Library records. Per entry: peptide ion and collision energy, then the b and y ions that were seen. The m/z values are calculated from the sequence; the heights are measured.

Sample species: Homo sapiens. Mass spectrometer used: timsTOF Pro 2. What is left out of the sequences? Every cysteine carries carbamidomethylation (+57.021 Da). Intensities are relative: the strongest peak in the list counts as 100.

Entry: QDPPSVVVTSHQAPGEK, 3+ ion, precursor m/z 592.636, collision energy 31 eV
<peaks>
383.696 = 65 [y7++];
430.230 = 31 [y4];
477.736 = 50 [y9++];
501.267 = 36 [y5];
527.270 = 13 [y10++];
576.804 = 100 [y11++];
626.338 = 33 [y12++];
629.325 = 32 [y6];
669.854 = 31 [y13++];
718.381 = 45 [y14++];
723.367 = 13 [b7];
766.384 = 18 [y7];
766.907 = 82 [y15++];
824.420 = 65 [y16++];
853.416 = 47 [y8];
954.464 = 15 [y9];
1053.532 = 26 [y10];
1152.601 = 21 [y11];
1251.669 = 21 [y12];
1338.701 = 5 [y13]
</peaks>

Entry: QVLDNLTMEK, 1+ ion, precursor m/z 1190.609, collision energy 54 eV
<peaks>
508.244 = 39 [y4];
570.288 = 57 [b5];
621.328 = 40 [y5];
683.372 = 100 [b6];
735.371 = 65 [y6];
915.460 = 29 [b8];
963.482 = 66 [y8];
1044.503 = 17 [b9];
1062.550 = 17 [y9]
</peaks>

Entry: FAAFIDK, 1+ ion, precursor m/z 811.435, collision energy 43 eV
<peaks>
219.113 = 46 [b2];
290.150 = 48 [b3];
375.224 = 79 [y3];
437.218 = 100 [b4];
522.292 = 91 [y4];
593.329 = 84 [y5];
664.366 = 14 [y6];
665.329 = 90 [b6]
</peaks>